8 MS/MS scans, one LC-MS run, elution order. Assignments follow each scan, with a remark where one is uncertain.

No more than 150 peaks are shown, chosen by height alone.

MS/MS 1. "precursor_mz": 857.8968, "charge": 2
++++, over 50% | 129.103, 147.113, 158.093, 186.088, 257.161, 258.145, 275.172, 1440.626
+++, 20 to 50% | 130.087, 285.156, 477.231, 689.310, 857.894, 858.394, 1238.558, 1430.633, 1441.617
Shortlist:
#1 NAVDNC[Carbamidomethyl]PRVPN[Deamidated]SDQK (prob. 90%)
Ions assigned:
y1-18 129.103
y1-17 130.087
y1 147.113
a2 158.093
b2 186.088
a3 257.161
y2-17 258.145
y2 275.172
b3 285.156
y4 477.231
y6 689.310
precursor(2+) 857.894
precursor(2+) iso1 858.394
b11 1238.558
y12 1430.633
b13 1440.626
b13 iso1 1441.617

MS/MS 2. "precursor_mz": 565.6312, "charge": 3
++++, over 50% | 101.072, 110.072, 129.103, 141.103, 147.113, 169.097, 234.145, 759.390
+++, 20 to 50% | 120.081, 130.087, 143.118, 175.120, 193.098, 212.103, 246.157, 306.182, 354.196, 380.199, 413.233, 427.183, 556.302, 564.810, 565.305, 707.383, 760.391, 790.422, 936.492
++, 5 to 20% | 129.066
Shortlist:
#1 PAVRGPETQPAEEVSK (prob. 90%)
Ions assigned:
imm Q 101.072
y1-18 129.103
y1-17 130.087
a2 141.103
y1 147.113
b2 169.097
y2 234.145
b7(2+) 354.196
y7(2+) 380.199
int(PAEE) 427.183
b7 707.383
y7 759.390
y7 iso1 760.391
b8-18 790.422
b9 936.492

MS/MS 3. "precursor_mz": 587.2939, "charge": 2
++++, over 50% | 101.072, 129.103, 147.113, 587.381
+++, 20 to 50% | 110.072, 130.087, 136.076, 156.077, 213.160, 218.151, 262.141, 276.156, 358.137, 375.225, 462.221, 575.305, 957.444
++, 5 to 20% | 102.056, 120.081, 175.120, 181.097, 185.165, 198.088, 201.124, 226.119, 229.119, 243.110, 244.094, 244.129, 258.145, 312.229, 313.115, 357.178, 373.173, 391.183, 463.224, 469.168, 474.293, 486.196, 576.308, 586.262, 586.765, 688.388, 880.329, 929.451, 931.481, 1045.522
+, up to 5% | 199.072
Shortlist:
#1 [Carbamidomethyl]-ANDQILAEDK (prob. 90%)
Ions assigned:
a1 101.072
imm E 102.056
y1-18 129.103
y1-17 130.087
y1 147.113
b2 243.110
int(DQ) 244.094
y2-18 244.129
y2 262.141
int(DQI) 357.178
b3 358.137
y3-18 373.173
y3 391.183
y4 462.221
y4 iso1 463.224
b4-17 469.168
b4 486.196
y5 575.305
y5 iso1 576.308
y6 688.388
y8 931.481
y9 1045.522

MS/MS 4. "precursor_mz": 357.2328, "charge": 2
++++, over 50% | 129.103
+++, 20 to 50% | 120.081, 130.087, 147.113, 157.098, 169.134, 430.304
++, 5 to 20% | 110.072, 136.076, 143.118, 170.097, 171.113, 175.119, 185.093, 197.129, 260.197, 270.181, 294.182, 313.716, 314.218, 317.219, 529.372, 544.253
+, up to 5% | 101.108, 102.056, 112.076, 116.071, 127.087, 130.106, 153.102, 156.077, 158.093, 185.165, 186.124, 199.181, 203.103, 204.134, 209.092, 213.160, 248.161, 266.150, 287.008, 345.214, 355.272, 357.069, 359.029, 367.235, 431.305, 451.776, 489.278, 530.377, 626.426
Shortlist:
#1 SPVLGLK (prob. 99%)
Specificity: one end was not made by the enzyme
Ions assigned:
imm K 101.108
y1-18 129.103
y1-17 130.087
y1-18 iso1 130.106
y1 147.113
a2 157.098
b2 185.093
y2 260.197
b3-18 266.150
int(VLG) 270.181
y6(2+) 313.716
y6(2+) iso1 314.218
y3 317.219
int(PVLG) 367.235
y4 430.304
y4 iso1 431.305
y5 529.372
y5 iso1 530.377
y6 626.426

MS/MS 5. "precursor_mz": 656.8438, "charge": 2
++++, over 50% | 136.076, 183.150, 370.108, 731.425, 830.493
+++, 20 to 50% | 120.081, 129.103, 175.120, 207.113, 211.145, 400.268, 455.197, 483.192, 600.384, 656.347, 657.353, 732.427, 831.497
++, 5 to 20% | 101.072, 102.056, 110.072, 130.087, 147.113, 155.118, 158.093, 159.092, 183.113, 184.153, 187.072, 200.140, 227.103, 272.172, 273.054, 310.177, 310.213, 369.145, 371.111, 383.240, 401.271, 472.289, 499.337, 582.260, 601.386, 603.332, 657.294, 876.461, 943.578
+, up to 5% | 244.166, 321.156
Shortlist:
#1 C[Pyro-carbamidomethyl]EPIVMTVPRK (prob. 75%)
Ions assigned:
imm E 102.056
y1-18 129.103
y1-17 130.087
y1 147.113
int(PI-28) 183.150
int(PI-28) iso1 184.153
int(PI) 211.145
int(EP) 227.103
b2 273.054
int(PIV) 310.213
b3 370.108
b3 iso1 371.111
y3-17 383.240
y3 400.268
y3 iso1 401.271
a4 455.197
y8(2+) 472.289
b4 483.192
y4 499.337
b5 582.260
y5 600.384
y5 iso1 601.386
y6 731.425
y6 iso1 732.427
y7 830.493
y7 iso1 831.497
y8 943.578

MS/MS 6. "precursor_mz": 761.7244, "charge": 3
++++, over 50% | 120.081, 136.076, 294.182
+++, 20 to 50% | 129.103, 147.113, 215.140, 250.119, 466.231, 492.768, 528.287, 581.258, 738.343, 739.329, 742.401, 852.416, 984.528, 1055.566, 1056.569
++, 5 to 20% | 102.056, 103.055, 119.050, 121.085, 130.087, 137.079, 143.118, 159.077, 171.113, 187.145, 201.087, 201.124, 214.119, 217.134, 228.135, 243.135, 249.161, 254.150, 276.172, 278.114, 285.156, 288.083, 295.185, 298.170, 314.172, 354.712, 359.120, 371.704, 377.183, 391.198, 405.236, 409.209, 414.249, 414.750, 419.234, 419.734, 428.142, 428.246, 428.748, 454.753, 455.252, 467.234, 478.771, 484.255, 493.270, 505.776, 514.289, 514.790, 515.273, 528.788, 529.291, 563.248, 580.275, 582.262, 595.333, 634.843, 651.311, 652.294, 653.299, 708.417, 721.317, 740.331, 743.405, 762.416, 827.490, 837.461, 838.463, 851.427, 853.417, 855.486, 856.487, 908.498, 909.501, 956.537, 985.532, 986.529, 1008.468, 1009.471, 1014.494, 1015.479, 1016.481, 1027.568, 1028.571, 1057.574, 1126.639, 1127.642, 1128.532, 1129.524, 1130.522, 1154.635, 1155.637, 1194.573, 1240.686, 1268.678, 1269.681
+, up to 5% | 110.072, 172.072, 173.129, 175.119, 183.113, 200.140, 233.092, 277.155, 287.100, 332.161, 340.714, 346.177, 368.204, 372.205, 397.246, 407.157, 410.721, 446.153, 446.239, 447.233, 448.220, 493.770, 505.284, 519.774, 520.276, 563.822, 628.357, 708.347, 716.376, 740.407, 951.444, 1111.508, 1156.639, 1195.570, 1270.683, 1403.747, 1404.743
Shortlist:
#1 FPNRLNLEAVNYLSAN[Deamidated]GDFK (prob. 90%)
Ions assigned:
imm E 102.056
imm F 120.081
imm F iso1 121.085
y1-18 129.103
y1-17 130.087
imm Y 136.076
imm Y iso1 137.079
int(AV-28) 143.118
y1 147.113
int(SA) 159.077
int(AV) 171.113
int(LS-28) 173.129
int(LS-18) 183.113
int(LN-28) 200.140
int(EA) 201.087
int(LS) 201.124
int(VN) 214.119
int(LE-28) 215.140
a2 217.134
int(LN) 228.135
int(LE) 243.135
int(NY-28) 250.119
y2-18 276.172
y2-17 277.155
int(NY) 278.114
int(AVN) 285.156
int(N[Deamidated]GD) 288.083
y2 294.182
y2 iso1 295.185
int(LEA) 314.172
int(AN[Deamidated]GD) 359.120
int(PNR) 368.204
b6(2+) 371.704
b6(2+) iso1 372.205
int(VNY) 377.183
y3-18 391.198
y3 409.209
b7(2+) 428.246
b7(2+) iso1 428.748
y4-18 448.220
y4 466.231
y4 iso1 467.234
b8-17(2+) 484.255
b8(2+) 492.768
b8(2+) iso1 493.270
b8(2+) iso2 493.770
b4 515.273
b9-17(2+) 519.774
b9-17(2+) iso1 520.276
b9(2+) 528.287
b9(2+) iso1 528.788
b9(2+) iso2 529.291
y5-18 563.248
y5 581.258
y5 iso1 582.262
int(PNRLN) 595.333
b5 628.357
b11(2+) 634.843
y6 652.294
y6 iso1 653.299
int(PNRLNL) 708.417
b12(2+) 716.376
y7-18 721.317
y7 739.329
y7 iso1 740.331
b6 742.401
b6 iso1 743.405
a7 827.490
y8 852.416
y8 iso1 853.417
b7 855.486
b7 iso1 856.487
a8 956.537
b8 984.528
b8 iso1 985.532
b8 iso2 986.529
y9 1015.479
y9 iso1 1016.481
a9 1027.568
a9 iso1 1028.571
b9 1055.566
b9 iso1 1056.569
b9 iso2 1057.574
y10-18 1111.508
a10 1126.639
a10 iso1 1127.642
y10 1129.524
y10 iso1 1130.522
b10 1154.635
b10 iso1 1155.637
b10 iso2 1156.639
a11 1240.686
b11 1268.678
b11 iso1 1269.681
b11 iso2 1270.683

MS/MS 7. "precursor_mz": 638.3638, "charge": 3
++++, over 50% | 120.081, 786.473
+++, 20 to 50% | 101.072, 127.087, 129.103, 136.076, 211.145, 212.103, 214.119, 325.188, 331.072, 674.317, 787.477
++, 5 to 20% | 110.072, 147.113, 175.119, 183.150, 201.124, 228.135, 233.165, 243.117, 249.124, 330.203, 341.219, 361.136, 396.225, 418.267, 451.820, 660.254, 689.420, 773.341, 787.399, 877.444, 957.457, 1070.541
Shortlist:
#1 PNLAYDIVQLPTGLTGIK (prob. 99%)
Ions assigned:
imm Q 101.072
y1-18 129.103
imm Y 136.076
y1 147.113
y4-17(2+) 201.124
b2 212.103
b3 325.188
int(IVQ) 341.219
b4 396.225
y4 418.267
b6 674.317
y7 689.420
y8 786.473
b7 787.399
y8 iso1 787.477

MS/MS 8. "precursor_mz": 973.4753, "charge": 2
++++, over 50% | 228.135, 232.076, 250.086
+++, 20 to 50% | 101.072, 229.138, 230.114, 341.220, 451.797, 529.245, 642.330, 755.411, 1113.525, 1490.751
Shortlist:
#1 IPC[Carbamidomethyl]SALLQDDITQAVAC[Carbamidomethyl]A (prob. 90%)
Specificity: one end was not made by the enzyme
Ions assigned:
imm Q 101.072
int(TQ) 230.114
y2-18 232.076
y2 250.086
b5 529.245
b6 642.330
b7 755.411
b10 1113.525

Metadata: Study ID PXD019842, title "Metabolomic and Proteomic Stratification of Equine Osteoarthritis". Sampled organism(s): Equus caballus. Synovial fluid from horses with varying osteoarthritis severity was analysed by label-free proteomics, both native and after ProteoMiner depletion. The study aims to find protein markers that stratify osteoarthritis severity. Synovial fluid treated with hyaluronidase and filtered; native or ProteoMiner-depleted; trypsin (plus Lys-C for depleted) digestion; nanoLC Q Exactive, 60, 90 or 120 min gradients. Experimental condition: material: synovial fluid; extract: ProteoMiner depleted. Peptides were produced with trypsin as the protease. Data were collected on Q Exactive.